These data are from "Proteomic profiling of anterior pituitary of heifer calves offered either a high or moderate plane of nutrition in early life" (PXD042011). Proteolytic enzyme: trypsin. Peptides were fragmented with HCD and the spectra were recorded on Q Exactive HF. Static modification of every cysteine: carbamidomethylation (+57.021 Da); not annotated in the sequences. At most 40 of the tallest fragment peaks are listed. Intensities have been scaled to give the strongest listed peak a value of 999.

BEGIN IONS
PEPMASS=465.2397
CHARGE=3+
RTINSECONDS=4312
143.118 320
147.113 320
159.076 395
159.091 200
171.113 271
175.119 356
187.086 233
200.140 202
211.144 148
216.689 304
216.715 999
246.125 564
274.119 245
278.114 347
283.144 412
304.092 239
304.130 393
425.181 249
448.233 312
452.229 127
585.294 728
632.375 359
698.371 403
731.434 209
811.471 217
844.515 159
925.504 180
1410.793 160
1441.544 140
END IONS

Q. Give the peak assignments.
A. b2 at 159.076, y1 at 175.119, internal FYN at 425.181, y3 at 448.233, y4 at 585.294, y5 at 698.371, y7 at 925.504

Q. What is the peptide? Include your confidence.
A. SAFYNLLHCLR (confident, 99%)

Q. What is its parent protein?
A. Prolactin (PRL, P01239), residues 196 to 206 (other genes whose proteins hold it: 3).